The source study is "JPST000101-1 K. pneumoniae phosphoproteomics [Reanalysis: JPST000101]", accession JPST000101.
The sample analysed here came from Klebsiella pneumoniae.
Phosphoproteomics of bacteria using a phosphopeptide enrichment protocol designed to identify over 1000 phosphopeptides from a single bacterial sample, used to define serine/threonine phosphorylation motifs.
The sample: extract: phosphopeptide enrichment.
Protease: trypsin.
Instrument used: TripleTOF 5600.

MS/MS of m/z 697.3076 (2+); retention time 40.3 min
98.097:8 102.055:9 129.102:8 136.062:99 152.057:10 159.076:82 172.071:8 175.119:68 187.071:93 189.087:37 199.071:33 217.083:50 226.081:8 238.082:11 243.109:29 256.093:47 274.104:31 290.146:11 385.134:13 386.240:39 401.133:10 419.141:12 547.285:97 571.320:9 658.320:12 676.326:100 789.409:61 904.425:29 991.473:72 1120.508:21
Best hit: DASESDIEGSLDR
Probability correct: 99%
Alternatives: none close
Mods: none; Elemental formula: C54H88N16O27; Calculated monoisotopic mass: 1392.6005 Da; Mass error: +0.1 ppm; Explained intensity: 79%; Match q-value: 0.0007; Precursor neutral mass: 1392.601 Da
What each peak is:
175.119  y(1)+
290.146  y(2)+
547.285  y(5)+
676.326  y(6)+
789.409  y(7)+
904.425  y(8)+
991.473  y(9)+
1120.508  y(10)+
187.071  b(2)+
274.104  b(3)+
658.320  y(6)-H2O+
256.093  b(3)-H2O+
385.134  b(4)-H2O+
159.076  a(2)+
189.087  internal SE-CO
199.071  internal SE-H2O
217.083  internal SE
419.141  internal SESD
102.055  immonium E